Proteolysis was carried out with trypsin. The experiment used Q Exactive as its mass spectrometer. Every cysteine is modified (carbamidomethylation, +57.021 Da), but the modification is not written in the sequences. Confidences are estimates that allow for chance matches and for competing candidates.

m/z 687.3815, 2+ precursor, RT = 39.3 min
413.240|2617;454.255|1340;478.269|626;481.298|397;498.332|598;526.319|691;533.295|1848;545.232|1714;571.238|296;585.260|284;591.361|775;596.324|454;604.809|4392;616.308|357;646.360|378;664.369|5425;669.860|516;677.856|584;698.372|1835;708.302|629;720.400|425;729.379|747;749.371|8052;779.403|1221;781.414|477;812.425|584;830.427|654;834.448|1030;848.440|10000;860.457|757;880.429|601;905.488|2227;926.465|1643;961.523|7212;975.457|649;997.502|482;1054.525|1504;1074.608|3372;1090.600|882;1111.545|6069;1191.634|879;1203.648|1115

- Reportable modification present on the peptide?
  Negative.

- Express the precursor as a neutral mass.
  By the relation M = (m/z − 1.00728) × 2, M is 1372.748 Da.

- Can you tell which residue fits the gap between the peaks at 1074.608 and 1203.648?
  A gap of 129.040 fits glutamate (E), residue mass 129.043.

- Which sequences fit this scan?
  GLELLVSEGESIK
Assignment confidence: 99%
Lower-ranked matches: none

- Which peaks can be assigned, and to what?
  [(413.240, "b(4)"), (498.332, "a(5)"), (526.319, "b(5)"), (533.295, "y(5)"), (749.371, "y(7)"), (830.427, "y(8)-H2O"), (848.440, "y(8)"), (961.523, "y(9)"), (1074.608, "y(10)"), (1203.648, "y(11)")]
Probable co-eluting peptide: YPGGAFDPLGYSK (2+, m/z 686.34): y(6) 664.369, b(7) 708.302, y(8) 926.465, b(10) 975.457, y(9) 997.502, y(10) 1054.525, y(11) 1111.545